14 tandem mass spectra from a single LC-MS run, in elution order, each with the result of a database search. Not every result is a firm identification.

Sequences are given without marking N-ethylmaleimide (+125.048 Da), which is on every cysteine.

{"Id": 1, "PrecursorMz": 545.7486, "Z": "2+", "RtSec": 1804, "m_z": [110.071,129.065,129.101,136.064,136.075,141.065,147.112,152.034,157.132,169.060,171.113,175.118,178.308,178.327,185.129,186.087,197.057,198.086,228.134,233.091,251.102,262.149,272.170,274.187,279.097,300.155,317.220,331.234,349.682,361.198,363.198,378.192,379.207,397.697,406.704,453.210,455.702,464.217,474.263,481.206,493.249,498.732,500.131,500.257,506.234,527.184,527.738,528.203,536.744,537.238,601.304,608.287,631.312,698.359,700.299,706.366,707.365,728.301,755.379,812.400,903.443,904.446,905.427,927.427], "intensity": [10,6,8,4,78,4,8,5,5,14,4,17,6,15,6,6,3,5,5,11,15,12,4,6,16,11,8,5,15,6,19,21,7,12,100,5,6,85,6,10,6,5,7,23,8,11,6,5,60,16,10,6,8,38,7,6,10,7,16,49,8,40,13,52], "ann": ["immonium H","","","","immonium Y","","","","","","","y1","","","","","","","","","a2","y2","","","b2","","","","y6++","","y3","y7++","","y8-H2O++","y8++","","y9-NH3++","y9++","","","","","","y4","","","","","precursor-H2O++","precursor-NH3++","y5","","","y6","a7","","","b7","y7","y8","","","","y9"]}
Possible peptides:
* YDGGPTHTSR (0.99)
PTMs: none
Bond coverage: 9 of 9

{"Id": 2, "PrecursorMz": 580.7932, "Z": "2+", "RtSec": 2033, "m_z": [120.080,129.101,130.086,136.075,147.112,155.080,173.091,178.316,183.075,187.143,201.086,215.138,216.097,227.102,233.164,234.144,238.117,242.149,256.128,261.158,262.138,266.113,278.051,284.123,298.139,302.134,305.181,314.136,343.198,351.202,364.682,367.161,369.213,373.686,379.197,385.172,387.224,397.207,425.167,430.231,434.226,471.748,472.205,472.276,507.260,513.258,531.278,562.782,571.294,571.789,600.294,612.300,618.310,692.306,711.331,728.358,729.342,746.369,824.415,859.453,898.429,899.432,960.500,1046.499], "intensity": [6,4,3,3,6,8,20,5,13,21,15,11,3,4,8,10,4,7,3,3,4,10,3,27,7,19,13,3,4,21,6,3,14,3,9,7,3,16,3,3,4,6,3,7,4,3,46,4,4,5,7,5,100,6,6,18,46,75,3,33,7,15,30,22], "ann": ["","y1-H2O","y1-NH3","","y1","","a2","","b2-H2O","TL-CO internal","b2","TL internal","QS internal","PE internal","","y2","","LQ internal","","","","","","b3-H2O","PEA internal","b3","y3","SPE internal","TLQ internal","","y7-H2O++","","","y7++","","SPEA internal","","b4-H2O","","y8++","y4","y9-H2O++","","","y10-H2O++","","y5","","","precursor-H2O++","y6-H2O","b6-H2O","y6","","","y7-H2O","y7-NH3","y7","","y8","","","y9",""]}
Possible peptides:
* EATLQSPEASK (0.99)
PTMs: none
Bond coverage: 9 of 10

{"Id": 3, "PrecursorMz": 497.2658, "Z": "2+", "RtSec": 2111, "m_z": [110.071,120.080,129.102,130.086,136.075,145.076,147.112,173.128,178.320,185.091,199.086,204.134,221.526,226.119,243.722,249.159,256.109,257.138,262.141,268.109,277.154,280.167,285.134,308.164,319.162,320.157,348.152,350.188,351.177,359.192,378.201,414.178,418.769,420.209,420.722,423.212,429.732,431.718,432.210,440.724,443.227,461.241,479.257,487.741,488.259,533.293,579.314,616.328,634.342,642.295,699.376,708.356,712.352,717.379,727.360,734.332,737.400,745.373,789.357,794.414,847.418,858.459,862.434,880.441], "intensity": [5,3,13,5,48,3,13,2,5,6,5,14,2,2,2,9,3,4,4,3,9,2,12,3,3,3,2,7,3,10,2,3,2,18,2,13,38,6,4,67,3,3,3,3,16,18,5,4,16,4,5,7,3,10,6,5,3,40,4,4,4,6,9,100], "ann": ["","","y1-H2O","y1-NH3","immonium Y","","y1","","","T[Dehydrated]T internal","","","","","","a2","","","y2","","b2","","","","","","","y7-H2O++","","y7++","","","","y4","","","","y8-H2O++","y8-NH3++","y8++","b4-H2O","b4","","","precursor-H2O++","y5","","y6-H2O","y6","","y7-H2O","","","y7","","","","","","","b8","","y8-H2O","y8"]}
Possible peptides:
* LYT[Dehydrated]TLGTDK (0.45)
* LYTT[Dehydrated]LGTDK (0.40)
Localization is not certain.

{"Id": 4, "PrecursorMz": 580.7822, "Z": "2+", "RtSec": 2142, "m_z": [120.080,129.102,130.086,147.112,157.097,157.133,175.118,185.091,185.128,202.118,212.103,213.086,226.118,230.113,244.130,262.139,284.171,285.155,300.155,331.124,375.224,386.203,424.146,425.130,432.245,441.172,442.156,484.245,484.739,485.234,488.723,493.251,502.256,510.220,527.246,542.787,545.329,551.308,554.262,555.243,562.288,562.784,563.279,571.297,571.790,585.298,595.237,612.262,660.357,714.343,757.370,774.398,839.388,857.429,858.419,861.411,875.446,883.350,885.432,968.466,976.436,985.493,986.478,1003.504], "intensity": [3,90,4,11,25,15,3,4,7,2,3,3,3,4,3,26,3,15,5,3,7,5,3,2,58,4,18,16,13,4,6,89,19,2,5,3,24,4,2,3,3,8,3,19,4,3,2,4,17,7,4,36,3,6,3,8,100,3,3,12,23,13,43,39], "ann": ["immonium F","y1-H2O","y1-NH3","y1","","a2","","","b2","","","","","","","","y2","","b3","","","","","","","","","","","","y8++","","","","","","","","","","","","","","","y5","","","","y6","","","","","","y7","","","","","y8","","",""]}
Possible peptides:
* ALDFEEATHK (0.85)
PTMs: none
Bond coverage: 6 of 9

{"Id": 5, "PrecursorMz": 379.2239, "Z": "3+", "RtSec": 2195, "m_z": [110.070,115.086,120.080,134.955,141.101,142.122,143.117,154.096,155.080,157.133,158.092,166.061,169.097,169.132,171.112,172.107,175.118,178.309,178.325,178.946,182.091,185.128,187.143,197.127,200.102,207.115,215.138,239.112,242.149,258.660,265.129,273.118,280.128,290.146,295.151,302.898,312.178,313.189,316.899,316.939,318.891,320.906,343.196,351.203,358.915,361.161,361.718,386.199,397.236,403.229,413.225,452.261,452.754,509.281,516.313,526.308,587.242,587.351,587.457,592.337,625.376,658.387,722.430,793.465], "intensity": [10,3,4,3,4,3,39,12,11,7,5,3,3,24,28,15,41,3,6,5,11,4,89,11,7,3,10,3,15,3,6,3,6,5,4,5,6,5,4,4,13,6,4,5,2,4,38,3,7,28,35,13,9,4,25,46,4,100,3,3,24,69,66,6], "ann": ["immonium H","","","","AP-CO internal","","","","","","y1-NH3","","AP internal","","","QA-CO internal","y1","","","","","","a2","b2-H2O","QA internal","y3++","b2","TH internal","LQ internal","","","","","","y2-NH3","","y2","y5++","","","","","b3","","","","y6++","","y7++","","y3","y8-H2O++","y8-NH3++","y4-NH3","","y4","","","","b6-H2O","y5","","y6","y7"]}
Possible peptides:
* TLQAPVITHR (0.99)
PTMs: none
Bond coverage: 8 of 9

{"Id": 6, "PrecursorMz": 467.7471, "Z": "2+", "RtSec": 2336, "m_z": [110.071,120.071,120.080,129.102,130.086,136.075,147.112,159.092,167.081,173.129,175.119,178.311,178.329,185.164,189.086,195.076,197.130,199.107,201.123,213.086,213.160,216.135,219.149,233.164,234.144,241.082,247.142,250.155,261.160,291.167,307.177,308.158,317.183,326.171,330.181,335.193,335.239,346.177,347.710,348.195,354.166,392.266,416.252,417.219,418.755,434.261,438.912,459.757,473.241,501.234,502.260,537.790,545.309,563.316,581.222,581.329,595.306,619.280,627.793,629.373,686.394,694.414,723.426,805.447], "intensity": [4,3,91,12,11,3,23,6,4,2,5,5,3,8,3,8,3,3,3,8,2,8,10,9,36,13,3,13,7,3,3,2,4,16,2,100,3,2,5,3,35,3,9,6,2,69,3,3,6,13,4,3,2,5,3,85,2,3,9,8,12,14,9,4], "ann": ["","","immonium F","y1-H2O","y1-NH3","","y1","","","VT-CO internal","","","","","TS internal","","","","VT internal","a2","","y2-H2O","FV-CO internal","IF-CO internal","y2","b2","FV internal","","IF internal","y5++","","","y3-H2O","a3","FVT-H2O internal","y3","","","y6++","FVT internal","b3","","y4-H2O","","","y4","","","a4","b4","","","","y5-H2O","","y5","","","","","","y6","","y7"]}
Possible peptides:
* EE[Dehydrated]IFVTSK (0.50)
* E[Dehydrated]EIFVTSK (0.40)
Localization is not certain.

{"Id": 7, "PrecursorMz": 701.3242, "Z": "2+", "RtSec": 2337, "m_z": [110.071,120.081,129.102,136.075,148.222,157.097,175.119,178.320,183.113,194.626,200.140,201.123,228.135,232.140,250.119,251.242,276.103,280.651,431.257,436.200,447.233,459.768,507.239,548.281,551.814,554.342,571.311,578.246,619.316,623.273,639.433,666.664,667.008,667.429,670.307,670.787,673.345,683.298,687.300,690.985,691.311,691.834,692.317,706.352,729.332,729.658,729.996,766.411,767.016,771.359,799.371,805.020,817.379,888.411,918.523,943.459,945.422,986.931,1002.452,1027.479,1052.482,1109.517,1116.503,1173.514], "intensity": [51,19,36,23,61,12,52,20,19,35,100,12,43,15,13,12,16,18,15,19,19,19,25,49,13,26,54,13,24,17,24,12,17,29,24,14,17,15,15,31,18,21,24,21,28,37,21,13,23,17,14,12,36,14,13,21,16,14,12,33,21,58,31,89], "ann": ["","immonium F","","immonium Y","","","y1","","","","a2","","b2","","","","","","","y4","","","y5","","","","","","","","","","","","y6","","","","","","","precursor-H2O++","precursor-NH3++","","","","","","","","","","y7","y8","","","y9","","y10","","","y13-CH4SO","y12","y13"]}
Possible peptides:
* NLGGGGGAFYAGGM[Oxidation]R via the M+1 peak (0.99)
PTMs: oxidation on M14
Bond coverage: 10 of 14

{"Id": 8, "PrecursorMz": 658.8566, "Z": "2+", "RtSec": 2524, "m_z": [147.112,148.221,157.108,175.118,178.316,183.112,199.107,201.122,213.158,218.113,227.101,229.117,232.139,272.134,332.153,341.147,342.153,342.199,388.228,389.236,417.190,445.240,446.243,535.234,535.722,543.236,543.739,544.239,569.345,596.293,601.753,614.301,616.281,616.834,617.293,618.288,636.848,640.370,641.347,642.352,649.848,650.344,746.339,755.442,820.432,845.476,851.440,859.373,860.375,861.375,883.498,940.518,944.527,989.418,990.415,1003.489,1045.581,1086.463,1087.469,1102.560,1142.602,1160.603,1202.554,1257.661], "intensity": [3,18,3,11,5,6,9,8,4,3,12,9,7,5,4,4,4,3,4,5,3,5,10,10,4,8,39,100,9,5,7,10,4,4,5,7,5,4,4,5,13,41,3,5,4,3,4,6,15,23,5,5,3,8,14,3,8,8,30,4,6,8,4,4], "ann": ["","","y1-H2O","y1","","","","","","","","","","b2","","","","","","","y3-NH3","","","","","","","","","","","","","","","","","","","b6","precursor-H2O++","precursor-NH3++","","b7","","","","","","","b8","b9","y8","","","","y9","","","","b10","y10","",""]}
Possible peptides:
* RDTVVAIQGW[Oxidation]R (0.75)

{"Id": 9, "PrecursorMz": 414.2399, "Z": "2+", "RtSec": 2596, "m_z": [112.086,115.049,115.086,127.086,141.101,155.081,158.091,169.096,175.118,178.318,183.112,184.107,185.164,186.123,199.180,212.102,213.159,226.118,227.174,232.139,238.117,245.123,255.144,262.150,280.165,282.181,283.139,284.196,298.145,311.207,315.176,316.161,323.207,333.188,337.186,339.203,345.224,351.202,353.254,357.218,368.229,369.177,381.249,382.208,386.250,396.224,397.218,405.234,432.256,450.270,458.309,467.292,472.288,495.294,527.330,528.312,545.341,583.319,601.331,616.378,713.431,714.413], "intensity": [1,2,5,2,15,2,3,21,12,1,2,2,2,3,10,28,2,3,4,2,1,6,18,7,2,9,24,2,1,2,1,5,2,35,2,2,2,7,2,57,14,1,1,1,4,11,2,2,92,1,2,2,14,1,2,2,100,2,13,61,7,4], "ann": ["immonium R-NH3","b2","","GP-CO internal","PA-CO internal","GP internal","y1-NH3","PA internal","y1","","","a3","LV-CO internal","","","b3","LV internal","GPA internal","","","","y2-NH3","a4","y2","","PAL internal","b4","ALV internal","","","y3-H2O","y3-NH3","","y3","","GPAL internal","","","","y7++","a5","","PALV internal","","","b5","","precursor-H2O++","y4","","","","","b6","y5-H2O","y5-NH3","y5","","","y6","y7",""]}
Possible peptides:
* GGPALVASR (0.99)
PTMs: none
Bond coverage: 7 of 8

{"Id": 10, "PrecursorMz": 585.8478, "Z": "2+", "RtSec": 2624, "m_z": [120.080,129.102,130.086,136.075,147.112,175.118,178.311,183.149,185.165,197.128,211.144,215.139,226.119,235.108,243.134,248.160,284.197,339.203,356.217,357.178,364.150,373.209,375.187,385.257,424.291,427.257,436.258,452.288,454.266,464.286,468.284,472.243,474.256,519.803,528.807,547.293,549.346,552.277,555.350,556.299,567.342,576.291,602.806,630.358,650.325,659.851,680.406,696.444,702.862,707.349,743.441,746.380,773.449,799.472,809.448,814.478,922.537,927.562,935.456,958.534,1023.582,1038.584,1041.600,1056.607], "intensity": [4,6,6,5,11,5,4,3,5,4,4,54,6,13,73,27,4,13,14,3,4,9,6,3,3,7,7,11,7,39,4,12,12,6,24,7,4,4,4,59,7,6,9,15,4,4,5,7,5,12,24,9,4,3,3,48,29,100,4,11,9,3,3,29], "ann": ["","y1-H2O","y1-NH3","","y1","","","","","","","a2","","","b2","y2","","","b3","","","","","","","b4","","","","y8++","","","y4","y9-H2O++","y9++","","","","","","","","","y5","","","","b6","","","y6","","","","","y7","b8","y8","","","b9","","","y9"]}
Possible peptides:
* IELAIRPETK via the M+1 peak (0.99)
PTMs: none
Bond coverage: 8 of 9

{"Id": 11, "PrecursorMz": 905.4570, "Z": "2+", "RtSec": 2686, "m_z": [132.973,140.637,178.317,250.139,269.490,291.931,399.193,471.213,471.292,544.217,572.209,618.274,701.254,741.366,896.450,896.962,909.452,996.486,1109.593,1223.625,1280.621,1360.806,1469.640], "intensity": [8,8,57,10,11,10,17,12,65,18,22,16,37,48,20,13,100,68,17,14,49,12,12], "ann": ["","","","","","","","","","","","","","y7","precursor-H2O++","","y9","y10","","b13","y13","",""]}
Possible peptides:
* EVSTLGNLSPAPGSTHSR (0.90)
PTMs: none
Bond coverage: 5 of 17

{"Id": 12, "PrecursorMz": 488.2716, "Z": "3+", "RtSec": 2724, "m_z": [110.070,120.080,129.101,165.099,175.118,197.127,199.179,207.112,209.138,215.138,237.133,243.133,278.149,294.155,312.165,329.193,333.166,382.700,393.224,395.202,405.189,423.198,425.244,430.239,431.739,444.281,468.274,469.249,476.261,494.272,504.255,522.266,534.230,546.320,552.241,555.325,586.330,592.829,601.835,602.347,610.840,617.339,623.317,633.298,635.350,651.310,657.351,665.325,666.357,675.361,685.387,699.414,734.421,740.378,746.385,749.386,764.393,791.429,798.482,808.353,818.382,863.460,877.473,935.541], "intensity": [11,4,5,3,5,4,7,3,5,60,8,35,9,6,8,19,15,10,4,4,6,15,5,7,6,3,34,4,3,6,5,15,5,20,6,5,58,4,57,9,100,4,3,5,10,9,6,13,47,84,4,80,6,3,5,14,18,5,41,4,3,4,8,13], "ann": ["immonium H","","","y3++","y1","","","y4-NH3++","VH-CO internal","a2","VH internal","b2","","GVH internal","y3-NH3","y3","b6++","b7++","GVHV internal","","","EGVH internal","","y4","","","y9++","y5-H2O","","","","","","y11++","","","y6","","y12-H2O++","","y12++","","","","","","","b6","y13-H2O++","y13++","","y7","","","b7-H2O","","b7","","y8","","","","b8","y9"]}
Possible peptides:
* LQ[Deamidated]EGVHVIVGTPGR (0.85)
* IQ[Deamidated]EGVHVIVGTPGR (0.10)
The I/L forms fit the peaks equally well.
PTMs: deamidation on Q2
Bond coverage: 10 of 13

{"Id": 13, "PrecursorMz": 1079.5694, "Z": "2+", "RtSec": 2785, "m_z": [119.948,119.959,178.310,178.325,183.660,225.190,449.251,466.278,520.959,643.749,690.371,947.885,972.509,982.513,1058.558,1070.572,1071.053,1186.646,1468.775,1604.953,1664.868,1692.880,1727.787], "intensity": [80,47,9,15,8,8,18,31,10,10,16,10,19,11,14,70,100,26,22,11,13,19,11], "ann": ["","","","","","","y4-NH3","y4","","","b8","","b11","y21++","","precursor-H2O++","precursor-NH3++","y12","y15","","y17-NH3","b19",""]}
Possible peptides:
* PPAGPGGRPGQPPAMPAGVPPPR (0.60)

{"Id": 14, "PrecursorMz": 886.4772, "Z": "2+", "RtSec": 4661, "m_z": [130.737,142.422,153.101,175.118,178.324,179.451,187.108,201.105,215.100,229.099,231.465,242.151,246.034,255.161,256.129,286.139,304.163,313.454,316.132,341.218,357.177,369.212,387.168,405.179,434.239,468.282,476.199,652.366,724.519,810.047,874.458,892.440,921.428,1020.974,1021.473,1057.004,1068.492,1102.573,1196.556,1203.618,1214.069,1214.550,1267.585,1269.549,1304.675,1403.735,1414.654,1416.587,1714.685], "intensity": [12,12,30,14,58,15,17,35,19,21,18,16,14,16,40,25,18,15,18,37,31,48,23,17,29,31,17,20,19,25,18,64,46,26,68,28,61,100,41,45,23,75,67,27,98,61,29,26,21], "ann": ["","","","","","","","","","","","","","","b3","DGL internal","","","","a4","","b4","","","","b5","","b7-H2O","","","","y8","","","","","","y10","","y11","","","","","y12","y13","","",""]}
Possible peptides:
* PSAIVTTPIPFEDGLSK (0.90)
PTMs: none
Bond coverage: 6 of 16

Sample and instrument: Organisms in this study: Yarrowia lipolytica and Rhodotorula toruloides. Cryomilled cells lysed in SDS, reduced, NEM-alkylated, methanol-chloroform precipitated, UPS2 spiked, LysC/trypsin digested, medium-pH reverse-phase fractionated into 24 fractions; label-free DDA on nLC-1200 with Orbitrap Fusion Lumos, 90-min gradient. Conditions of this sample: strain: IFO0880; material: cells; method: label-free data-dependent acquisition, Orbitrap Fusion Lumos. The proteins were cleaved with trypsin. Fragment ions were generated by HCD.